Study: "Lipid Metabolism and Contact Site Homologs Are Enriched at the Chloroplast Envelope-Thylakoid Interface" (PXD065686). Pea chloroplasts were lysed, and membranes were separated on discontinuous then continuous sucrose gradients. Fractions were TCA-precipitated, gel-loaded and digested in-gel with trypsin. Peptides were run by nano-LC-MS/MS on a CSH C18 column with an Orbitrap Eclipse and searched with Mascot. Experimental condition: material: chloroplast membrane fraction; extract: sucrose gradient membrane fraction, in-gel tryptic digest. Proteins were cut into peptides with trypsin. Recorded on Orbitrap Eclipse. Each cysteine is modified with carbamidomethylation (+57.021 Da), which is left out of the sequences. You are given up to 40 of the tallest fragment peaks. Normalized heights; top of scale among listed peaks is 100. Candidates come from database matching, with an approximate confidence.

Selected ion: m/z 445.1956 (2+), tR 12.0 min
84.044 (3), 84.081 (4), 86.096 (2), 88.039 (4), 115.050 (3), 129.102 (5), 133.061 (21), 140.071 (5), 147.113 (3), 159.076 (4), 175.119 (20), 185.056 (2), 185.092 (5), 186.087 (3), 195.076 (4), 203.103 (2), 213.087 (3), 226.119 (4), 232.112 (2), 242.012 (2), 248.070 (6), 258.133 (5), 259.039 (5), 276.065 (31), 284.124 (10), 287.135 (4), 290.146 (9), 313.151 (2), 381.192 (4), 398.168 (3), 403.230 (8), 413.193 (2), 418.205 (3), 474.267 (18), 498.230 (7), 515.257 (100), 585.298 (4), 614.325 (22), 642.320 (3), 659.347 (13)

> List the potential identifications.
{"DCVPQDR": "99%"}

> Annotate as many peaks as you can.
84.044 = immonium Q-NH3 | 88.039 = a1 | 175.119 = y1 | 226.119 = PQ internal | 248.070 = a2 | 258.133 = y4²⁺ | 276.065 = b2 | 290.146 = y2 | 418.205 = y3 | 498.230 = y4-NH3 | 515.257 = y4 | 614.325 = y5

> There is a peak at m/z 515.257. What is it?
m/z 515.257 is y4: the last 4 residues (PQDR), charge 1+.

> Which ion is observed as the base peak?
Peak m/z 515.257 -> y4: the last 4 residues (PQDR), charge 1+.